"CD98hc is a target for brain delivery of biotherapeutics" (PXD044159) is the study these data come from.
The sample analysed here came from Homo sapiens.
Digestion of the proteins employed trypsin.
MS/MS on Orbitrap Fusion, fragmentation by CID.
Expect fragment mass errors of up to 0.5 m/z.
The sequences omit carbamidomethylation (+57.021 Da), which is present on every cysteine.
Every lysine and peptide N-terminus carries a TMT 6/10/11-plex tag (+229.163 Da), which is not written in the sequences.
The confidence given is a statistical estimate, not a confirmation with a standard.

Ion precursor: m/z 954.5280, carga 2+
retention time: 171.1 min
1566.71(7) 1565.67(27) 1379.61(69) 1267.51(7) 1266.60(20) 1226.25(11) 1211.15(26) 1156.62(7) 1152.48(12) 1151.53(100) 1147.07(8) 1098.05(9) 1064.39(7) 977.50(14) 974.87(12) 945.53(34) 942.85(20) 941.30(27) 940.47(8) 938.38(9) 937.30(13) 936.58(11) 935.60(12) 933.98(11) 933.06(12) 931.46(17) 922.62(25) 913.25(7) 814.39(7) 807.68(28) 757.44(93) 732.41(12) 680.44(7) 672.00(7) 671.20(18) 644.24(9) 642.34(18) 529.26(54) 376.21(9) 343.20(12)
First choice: LWLDGYSVTDAVALR
Probability correct: 99%
Other contenders: none
Formula: C85[13C]4H139N20[15N]O25
Matched intensity: 62%
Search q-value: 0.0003
Protein: Acidic fibroblast growth factor intracellular-binding protein (FIBP, O43427)
Residues: 22-36
Neutral mass: 1907.041 Da
Order not shown by the fragments: V8-T9, D10-R15
Assigned peaks:
1566.71(7) [y14 isotope] 1565.67(27) [y14] 1379.61(69) [y13] 1267.51(7) [y12 isotope] 1266.60(20) [y12] 1226.25(11) [unknown] 1211.15(26) [unknown] 1156.62(7) [unknown] 1152.48(12) [y11 isotope] 1151.53(100) [y11] 1147.07(8) [unknown] 1098.05(9) [unknown] 1064.39(7) [b7] 977.50(14) [b6] 974.87(12) [unknown] 945.53(34) [p-H2O++] 942.85(20) [unknown] 941.30(27) [unknown] 940.47(8) [unknown] 938.38(9) [unknown] 937.30(13) [unknown] 936.58(11) [unknown] 935.60(12) [unknown] 933.98(11) [unknown] 933.06(12) [unknown] 931.46(17) [y9] 922.62(25) [unknown] 913.25(7) [unknown] 814.39(7) [b5] 807.68(28) [unknown] 757.44(93) [b4] 732.41(12) [unknown] 680.44(7) [unknown] 672.00(7) [unknown] 671.20(18) [unknown] 644.24(9) [y6] 642.34(18) [b3] 529.26(54) [y5 or b2] 376.21(9) [unknown] 343.20(12) [b1]